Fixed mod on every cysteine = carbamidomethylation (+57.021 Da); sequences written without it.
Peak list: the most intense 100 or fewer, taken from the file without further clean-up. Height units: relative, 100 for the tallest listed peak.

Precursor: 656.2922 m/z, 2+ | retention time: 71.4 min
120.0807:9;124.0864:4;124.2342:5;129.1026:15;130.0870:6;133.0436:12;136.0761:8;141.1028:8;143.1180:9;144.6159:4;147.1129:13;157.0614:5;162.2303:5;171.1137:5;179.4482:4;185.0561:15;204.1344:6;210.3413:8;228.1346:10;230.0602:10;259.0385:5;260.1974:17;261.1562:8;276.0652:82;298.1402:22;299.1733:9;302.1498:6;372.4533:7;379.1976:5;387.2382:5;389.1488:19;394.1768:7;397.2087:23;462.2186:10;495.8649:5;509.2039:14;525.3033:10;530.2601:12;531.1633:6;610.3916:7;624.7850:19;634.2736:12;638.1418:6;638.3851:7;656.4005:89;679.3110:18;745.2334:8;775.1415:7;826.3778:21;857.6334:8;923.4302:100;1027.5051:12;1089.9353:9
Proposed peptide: CDLPFGIDCSK - 99%
Modifications: only the fixed ones; Elemental formula: C55H86N14O19S2; Monoisotopic mass: 1310.5635 Da; Precursor mass error: +4.8 ppm; Matched intensity: 47%; Backbone bonds with an ion: 7 of 10; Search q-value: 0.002; From protein: Cuticular protein analogous to peritrophins 3-B precursor (Cpap3-b, A0A7M6UVG4); Species: Apis mellifera
Ions assigned: imm F = 120.0807; y1-H2O = 129.1026; y1-NH3 = 130.0870; a1 = 133.0436; int. GI-CO = 143.1180; y1 = 147.1129; int. GI = 171.1137; b2 = 276.0652; int. PFG = 302.1498; b3 = 389.1488; y3 = 394.1768; y8^2 = 462.2186; y4 = 509.2039; int. PFGID = 530.2601; y6 = 679.3110; y7 = 826.3778; y8 = 923.4302

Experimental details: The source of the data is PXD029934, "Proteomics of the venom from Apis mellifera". The sample originates from Apis mellifera. Sample conditions: material: crude venom. The peptides result from digestion with trypsin. Mass spectrometer used: Q Exactive HF-X.